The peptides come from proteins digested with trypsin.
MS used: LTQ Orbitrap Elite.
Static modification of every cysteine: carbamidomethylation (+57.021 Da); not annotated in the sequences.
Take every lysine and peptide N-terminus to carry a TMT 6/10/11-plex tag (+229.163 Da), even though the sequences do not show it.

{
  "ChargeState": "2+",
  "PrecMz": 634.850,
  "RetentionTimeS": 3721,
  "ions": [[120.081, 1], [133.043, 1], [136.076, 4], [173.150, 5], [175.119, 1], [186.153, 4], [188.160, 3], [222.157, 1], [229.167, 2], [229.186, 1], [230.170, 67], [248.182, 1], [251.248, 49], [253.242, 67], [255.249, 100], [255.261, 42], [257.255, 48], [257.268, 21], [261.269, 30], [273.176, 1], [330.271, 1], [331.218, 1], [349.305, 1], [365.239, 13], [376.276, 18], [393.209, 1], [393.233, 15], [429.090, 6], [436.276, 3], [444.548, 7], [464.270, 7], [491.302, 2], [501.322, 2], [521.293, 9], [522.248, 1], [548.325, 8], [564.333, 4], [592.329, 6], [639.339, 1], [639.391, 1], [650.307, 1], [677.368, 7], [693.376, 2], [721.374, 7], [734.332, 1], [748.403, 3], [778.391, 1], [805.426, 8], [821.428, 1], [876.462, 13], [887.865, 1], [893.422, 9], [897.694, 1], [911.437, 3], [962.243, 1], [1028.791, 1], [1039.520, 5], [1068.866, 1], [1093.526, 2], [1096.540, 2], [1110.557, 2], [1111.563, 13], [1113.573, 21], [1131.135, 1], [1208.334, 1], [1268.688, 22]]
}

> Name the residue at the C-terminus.
The residue is lysine (K).

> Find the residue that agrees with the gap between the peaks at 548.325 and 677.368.
Gap: 129.043 | Match: glutamate (E) | Residue mass: 129.043

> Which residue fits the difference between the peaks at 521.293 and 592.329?
The peaks are 71.036 apart, matching alanine (A) with residue mass 71.037.

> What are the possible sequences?
YAGAEGDK [high, 99%]

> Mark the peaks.
y1 (376.276), y2 (491.302), y3 (548.325), y4 (677.368), y5 (748.403), y6 (805.426), y7 (876.462), b1 (393.233), b2 (464.270), b3 (521.293), b4 (592.329), b5 (721.374), b6 (778.391), b7 (893.422), a1 (365.239), a2 (436.276), a4 (564.333), a5 (693.376), precursor (1268.688), imm Y (136.076), whole tag (230.170)

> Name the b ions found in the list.
b1, b2, b3, b4, b5, b6 and b7.

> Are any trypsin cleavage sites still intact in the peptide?
None.